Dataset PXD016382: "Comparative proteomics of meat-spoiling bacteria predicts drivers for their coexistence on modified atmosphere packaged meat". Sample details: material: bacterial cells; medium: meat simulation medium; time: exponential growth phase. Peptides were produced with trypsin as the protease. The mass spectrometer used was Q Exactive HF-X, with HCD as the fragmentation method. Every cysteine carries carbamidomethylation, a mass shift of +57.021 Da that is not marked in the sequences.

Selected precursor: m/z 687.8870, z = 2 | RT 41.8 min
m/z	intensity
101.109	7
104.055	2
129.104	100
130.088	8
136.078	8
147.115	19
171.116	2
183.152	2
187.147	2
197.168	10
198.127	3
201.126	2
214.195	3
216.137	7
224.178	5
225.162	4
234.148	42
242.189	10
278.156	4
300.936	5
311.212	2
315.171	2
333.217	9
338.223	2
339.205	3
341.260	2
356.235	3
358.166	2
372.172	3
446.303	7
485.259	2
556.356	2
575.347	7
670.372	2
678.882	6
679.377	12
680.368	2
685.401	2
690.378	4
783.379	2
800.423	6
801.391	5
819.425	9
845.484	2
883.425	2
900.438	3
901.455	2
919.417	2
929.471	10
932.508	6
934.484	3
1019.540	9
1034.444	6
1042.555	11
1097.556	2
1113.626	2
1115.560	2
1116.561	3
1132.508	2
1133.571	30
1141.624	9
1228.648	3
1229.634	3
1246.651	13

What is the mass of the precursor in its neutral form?
1373.759 Da, where the mass equals 2 times (m/z − 1.00728).

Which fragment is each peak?
147.115 = y1 +K; 234.148 = y2 +S; 333.217 = y3 +V; 446.303 = y4 +L; 575.347 = y5 +E; 690.378 = y6 +D; 819.425 = y7 +E; 932.508 = y8 +L; 1019.540 = y9 +S; 1133.571 = y10 +N; 1246.651 = y11 +I; 242.189 = b2 +KI; 356.235 = b3 +N; 556.356 = b5 +SL; 685.401 = b6 +E; 800.423 = b7 +D; 929.471 = b8 +E; 1042.555 = b9 +L; 1141.624 = b10 +V; 1228.648 = b11 +S; 129.104 = y1-18; 130.088 = y1-17; 216.137 = y2-18; 1115.560 = y10-18; 1116.561 = y10-17; 1229.634 = y11-17; 224.178 = b2-18; 225.162 = b2-17; 338.223 = b3-18; 339.205 = b3-17; 101.109 = a1; 214.195 = a2; 1113.626 = a10; 678.882 = prec-18(2+); 679.377 = prec-17(2+); 201.126 = SL internal; 315.171 = INS internal; 358.166 = LED internal

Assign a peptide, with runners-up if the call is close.
* KINSLEDELVSK (0.99)

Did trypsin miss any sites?
1 missed, following K1.

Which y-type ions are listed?
y1, y2, y3, y4, y5, y6, y7, y8, y9, y10 and y11.

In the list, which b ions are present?
b2, b3, b5, b6, b7, b8, b9, b10 and b11.